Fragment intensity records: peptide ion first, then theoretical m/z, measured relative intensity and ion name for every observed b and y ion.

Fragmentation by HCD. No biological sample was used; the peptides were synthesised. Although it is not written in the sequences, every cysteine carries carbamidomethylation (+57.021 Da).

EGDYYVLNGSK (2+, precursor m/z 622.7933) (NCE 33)
147.113	15	y1
187.071	3	b2
234.145	9	y2
291.166	27	y3
302.098	18	b3
390.716	1	y7(2+)
405.209	51	y4
465.162	4	b4
472.248	1	y8(2+)
518.293	85	y5
617.362	100	y6
628.225	2	b5
727.293	1	b6
780.425	89	y7
943.488	18	y8
1058.515	9	y9
1115.537	6	y10

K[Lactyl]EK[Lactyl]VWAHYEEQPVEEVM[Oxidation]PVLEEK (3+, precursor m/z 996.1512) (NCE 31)
147.113	26	y1
276.155	39	y2
330.166	41	b2
357.705	5	y6(2+)
405.198	29	y3
431.223	4	y7(2+)
480.757	14	y8(2+)
512.267	15	b7(2+)
518.282	44	y4
530.282	87	b3
545.278	1	y9(2+)
609.800	8	y10(2+)
617.350	21	y5
629.350	43	b4
658.320	28	b9(2+)
707.860	13	y12(2+)
714.403	100	y6
722.841	25	b10(2+)
786.870	39	b11(2+)
815.430	5	b5
836.411	10	y14(2+)
861.439	57	y7
884.931	4	b13(2+)
886.467	4	b6
960.507	21	y8
1023.526	13	b7
1089.550	20	y9
1186.589	16	b8
1218.592	49	y10
1291.628	12	b20(2+)
1317.661	5	y11
1329.144	11	y21(2+)
1393.665	3	y22(2+)
1414.713	39	y12
1444.674	16	b10
1572.733	54	b11

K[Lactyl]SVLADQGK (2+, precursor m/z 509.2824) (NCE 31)
147.113	49	y1
204.134	7	y2
288.155	11	b2
316.174	4	y6(2+)
332.193	7	y3
387.224	24	b3
409.224	14	y8(2+)
436.230	2	b8(2+)
447.220	6	y4
518.257	15	y5
571.345	1	b5
631.341	25	y6
730.409	22	y7
817.441	100	y8

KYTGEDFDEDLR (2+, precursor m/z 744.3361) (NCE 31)
175.119	100	y1
288.203	96	y2
292.166	13	b2
403.230	6	y3
450.235	1	b4
532.273	12	y4
579.277	4	b5
598.757	1	y10(2+)
647.299	8	y5
657.280	1	b11(2+)
694.304	7	b6
794.368	13	y6
841.373	1	b7
909.395	19	y7
956.400	1	b8
1038.438	7	y8
1095.459	23	y9
1196.507	37	y10
1200.469	11	b10
1359.570	20	y11

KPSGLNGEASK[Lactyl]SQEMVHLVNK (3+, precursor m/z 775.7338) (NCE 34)
147.113	57	y1
157.097	12	b3(2+)
226.155	41	b2
242.150	15	b5(2+)
261.156	100	y2
305.687	20	y5(2+)
313.187	7	b3
360.224	51	y3
473.308	55	y4
483.293	20	b5
592.808	14	y10(2+)
610.367	95	y5
614.812	15	b12(2+)
692.866	9	y11(2+)
709.436	37	y6
840.476	56	y7
941.469	57	b10
969.519	69	y8
1097.577	30	y9
1184.609	83	y10
1228.617	24	b12
1384.725	14	y11
1471.757	10	y12

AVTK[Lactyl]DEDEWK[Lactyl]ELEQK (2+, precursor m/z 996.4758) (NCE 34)
147.113	43	y1
171.113	82	b2
275.171	36	y2
404.214	42	y3
517.298	83	y4
646.341	100	y5
846.457	58	y6
1032.536	42	y7
1161.579	29	y8
1405.648	23	y10
1520.675	73	y11

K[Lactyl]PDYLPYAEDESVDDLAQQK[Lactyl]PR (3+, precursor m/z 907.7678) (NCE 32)
175.119	36	y1
272.172	100	y2
298.176	14	b2
345.179	1	b5(2+)
364.706	4	y5(2+)
393.705	6	b6(2+)
413.203	9	b3
472.288	49	y3
510.755	10	b8(2+)
514.280	1	y8(2+)
575.277	3	b9(2+)
576.266	20	b4
600.346	35	y4
632.790	2	b10(2+)
689.350	75	b5
728.405	65	y5
740.828	1	b12(2+)
786.403	6	b6
790.362	8	b13(2+)
799.442	67	y6
851.400	1	y14(2+)
905.389	5	b15(2+)
912.526	19	y7
949.467	12	b7
997.449	1	b17(2+)
1020.504	33	b8
1027.553	19	y8
1061.479	1	b18(2+)
1142.580	40	y9
1149.546	14	b9
1225.566	1	b20(2+)
1241.648	3	y10
1264.573	3	b10
1328.680	11	y11
1393.616	5	b11
1457.723	1	y12
1480.648	4	b12
1572.750	1	y13
1579.716	2	b13
1694.743	2	b14
1701.793	1	y14
1809.770	6	b15